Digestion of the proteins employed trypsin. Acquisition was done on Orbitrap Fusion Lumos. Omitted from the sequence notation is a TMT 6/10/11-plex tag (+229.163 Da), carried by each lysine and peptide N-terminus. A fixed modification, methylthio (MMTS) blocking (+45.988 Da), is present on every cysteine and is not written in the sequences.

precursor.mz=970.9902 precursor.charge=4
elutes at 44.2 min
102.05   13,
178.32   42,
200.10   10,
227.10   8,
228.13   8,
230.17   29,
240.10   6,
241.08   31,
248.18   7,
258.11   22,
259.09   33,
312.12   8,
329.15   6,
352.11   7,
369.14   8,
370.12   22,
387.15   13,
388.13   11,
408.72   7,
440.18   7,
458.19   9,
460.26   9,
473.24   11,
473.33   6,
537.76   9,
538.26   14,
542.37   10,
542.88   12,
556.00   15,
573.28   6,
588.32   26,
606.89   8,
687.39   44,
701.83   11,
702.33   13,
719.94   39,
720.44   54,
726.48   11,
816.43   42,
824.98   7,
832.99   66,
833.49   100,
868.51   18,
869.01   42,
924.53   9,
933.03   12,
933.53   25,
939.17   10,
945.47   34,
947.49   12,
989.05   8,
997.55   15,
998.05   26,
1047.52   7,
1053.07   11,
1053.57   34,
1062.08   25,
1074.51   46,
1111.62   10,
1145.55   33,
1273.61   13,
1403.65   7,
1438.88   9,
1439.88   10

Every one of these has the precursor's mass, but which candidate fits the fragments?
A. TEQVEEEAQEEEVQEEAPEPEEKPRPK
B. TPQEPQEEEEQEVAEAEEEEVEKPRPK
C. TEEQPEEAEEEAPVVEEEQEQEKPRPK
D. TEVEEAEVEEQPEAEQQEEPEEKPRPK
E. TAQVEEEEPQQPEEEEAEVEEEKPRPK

Best fit: A

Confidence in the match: 0.99
Ions assigned:
473.33  y2
726.48  y4
542.37  y5(2+)
606.89  y6(2+)
1438.88  y8
719.94  y8(2+)
832.99  y10(2+)
868.51  y11(2+)
933.03  y12(2+)
997.55  y13(2+)
460.26  b2
588.32  b3
687.39  b4
816.43  b5
945.47  b6
1074.51  b7
1145.55  b8
1273.61  b9
924.53  y12-NH3(2+)
989.05  y13-NH3(2+)
1053.07  y14-NH3(2+)
329.15  internal EAQ
369.14  internal QEE-H2O
370.12  internal EEE-H2O
387.15  internal QEE
388.13  internal EEE
458.19  internal EEAQ
102.05  E immonium
230.17  tag ion
542.88  y5(2+) 13C
720.44  y8(2+) 13C
833.49  y10(2+) 13C
933.53  y12(2+) 13C
998.05  y13(2+) 13C
1439.88  y8 13C